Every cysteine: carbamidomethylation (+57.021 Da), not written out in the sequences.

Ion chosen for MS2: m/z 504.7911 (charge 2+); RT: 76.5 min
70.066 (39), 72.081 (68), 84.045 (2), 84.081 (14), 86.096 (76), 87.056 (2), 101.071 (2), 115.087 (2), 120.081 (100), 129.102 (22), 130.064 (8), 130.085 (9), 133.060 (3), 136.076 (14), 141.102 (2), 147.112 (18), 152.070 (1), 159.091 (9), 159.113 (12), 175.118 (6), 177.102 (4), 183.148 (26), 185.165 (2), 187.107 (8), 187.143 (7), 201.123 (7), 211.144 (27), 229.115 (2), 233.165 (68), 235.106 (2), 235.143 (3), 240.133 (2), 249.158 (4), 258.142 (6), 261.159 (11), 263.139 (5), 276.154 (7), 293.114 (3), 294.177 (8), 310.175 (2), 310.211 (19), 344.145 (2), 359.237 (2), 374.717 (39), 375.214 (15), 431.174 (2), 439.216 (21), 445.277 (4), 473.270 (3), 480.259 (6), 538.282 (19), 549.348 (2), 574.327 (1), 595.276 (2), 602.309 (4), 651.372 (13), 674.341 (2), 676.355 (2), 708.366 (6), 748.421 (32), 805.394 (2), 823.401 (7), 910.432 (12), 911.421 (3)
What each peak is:
| m/z | ion |
|---|---|
| 147.112 | y(1) |
| 276.154 | y(2) |
| 439.216 | y(3) |
| 538.282 | y(4) |
| 651.372 | y(5) |
| 748.421 | y(6) |
| 374.717 | y(6)^2+ |
| 261.159 | b(2) |
| 129.102 | y(1)-H2O |
| 130.085 | y(1)-NH3 |
| 258.142 | y(2)-H2O |
| 233.165 | a(2) |
| 183.148 | internal-PL-CO |
| 211.144 | internal-PL |
| 235.143 | internal-VY-CO |
| 263.139 | internal-VY |
| 293.114 | internal-YE |
| 310.211 | internal-PLV |
| 70.066 | imm(P) |
| 72.081 | imm(V) |
| 84.045 | imm(E-H2O) |
| 84.081 | imm(K-NH3) |
| 86.096 | imm(L/I) |
| 120.081 | imm(F) |
| 136.076 | imm(Y) |
Suggested sequence: LFPLVYEK (confidence 99%)
PTMs: none
Chemical formula: C51H77N9O12
Bonds covered: 6 of 7
Species: Saccharomyces cerevisiae
Measured neutral mass: 1007.568 Da
Probable co-eluting peptide: VSDLDWFK, 2+, precursor 505.25. Ions: b(2) 187.107, y(2) 294.177, y(3) 480.259, y(5) 708.366, y(6) 823.401, y(7) 910.432

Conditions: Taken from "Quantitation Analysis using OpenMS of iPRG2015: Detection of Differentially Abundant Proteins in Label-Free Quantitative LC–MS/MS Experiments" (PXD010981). Source species: Saccharomyces cerevisiae. Recorded for this sample: strain: S288c (ATCC 204508); material: tryptic digest of whole cells with spiked-in protein digests; spike-in mixture: sample 1. Peptides were produced with trypsin as the protease. Measured on Q Exactive (HCD).